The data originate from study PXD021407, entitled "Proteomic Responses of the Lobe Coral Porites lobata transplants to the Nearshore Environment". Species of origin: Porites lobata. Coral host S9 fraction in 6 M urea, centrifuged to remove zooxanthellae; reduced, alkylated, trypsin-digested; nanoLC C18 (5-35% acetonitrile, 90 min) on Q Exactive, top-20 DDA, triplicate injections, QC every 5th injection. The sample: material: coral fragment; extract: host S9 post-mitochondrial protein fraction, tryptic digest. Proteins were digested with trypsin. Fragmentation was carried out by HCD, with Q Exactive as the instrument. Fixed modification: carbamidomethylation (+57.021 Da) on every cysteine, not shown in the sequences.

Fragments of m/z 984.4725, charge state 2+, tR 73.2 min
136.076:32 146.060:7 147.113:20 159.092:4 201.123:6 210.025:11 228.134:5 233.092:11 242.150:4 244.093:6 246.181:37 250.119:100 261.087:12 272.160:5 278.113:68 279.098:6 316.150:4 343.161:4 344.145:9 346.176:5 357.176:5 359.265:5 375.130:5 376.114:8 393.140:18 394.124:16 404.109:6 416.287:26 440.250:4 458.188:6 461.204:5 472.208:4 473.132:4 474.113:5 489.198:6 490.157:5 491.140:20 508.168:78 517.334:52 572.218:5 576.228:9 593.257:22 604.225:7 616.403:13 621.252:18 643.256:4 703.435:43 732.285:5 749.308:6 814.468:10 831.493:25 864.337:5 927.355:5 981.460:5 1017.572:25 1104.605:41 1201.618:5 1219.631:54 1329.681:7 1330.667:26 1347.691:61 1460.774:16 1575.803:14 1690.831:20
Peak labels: y1+ (147.113); y2+ (246.181); y3+ (359.265); y4+ (416.287); y5+ (517.334); y6+ (616.403); y7+ (703.435); y8+ (831.493); y9+ (1017.572); y10+ (1104.605); y11+ (1219.631); y12+ (1347.691); y13+ (1460.774); y14+ (1575.803); y15+ (1690.831); b2+ (278.113); b3+ (393.140); b4+ (508.168); b5+ (621.252); b6+ (749.308); b7+ (864.337); y8-NH3+ (814.468); y11-H2O+ (1201.618); y12-H2O+ (1329.681); y12-NH3+ (1330.667); b2-NH3+ (261.087); b3-H2O+ (375.130); b3-NH3+ (376.114); b4-H2O+ (490.157); b4-NH3+ (491.140); b5-NH3+ (604.225); b6-NH3+ (732.285); a2+ (250.119); a5+ (593.257); int. VT (201.123); int. IQ (242.150); int. QD (244.093); int. TGI (272.160); int. YD (279.098); int. DDI (344.145); int. DIQ (357.176); int. YDD (394.124); Imm-Y (136.076); Imm-W (159.092)
Suggested sequence: NYDDIQDSWQSVTGIVK
Confidence in the match: very high, 99%
Modified residues: none
Monoisotopic mass: 1966.9272 Da
Intensity explained: 90%
Protein: Alpha-galactosidase (PLOB_00018849, A0ABN8NK64)
Taxon: Porites lobata
Precursor neutral mass: 1966.930 Da